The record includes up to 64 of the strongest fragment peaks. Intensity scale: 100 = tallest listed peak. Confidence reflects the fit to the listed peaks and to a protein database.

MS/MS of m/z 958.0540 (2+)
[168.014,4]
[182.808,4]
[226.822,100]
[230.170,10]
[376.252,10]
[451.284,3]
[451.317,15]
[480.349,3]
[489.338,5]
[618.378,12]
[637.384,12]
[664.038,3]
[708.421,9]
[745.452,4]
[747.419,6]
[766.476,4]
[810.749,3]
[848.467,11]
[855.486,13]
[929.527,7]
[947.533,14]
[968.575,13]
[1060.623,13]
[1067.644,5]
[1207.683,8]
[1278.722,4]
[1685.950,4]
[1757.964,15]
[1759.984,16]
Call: [+304.2071]-ALEETVLFAGQ[+0.9840]K[+304.2071]
Est. probability: 0.98
Close rivals: none found
Modifications: a TMTpro tag on the N-terminus, deamidation on Q11 and a TMTpro tag on K12
Molecular formula: C75[13C]14H145N15[15N]4O26
Monoisotopic mass: 1914.0959 Da
Error: -1.3 ppm
Matched intensity: 48%
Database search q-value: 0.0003
Stretches of unproven order: G10-Q11
Assignments: 376.25 b1 | 451.32 y1 | 489.34 b2 | 618.38 b3 | 637.38 y3 | 708.42 y4 | 747.42 b4 | 848.47 b5 | 855.49 y5 | 929.53 b6-H2O | 947.53 b6 | 968.58 y6 | 1060.62 b7 | 1067.64 y7 | 1207.68 b8 | 1278.72 b9

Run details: The peptides result from digestion with trypsin. Spectrometer: Orbitrap Fusion Lumos.